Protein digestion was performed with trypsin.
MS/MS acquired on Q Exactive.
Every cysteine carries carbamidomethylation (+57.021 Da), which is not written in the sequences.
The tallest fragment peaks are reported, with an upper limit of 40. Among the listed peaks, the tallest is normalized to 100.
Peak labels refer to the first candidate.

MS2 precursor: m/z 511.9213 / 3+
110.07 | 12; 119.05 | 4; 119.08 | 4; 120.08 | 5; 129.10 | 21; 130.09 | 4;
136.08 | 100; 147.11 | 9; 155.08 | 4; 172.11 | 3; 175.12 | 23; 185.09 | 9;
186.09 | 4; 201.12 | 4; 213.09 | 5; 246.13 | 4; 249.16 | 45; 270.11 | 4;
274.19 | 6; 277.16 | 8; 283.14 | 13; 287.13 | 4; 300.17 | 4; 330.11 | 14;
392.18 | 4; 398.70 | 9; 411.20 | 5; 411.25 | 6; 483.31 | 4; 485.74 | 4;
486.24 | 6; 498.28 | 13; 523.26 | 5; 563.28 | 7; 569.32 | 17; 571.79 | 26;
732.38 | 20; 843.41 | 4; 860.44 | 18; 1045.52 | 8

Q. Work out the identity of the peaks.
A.
175.12  y1
274.19  y2
411.25  y3
498.28  y4
569.32  y5
732.38  y6
860.44  y7
1045.52  y9
523.26  y9^2+
571.79  y10^2+
277.16  b2
392.18  b3
843.41  y7-NH3
485.74  y8-H2O^2+
486.24  y8-NH3^2+
563.28  y10-NH3^2+
249.16  a2
155.08  internal-PG
185.09  internal-DP-CO
186.09  internal-GQ
213.09  internal-DP
270.11  internal-DPG
283.14  internal-PGQ
411.20  internal-PGQQ
110.07  imm(H)
136.08  imm(Y)

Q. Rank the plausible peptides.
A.
1. LYDPGQQYASHVR, probability 99%

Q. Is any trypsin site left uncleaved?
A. None.

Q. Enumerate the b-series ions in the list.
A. b2 and b3.

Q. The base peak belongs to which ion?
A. The ion observed at m/z 136.08 is imm(Y). It represents the immonium ion of tyrosine.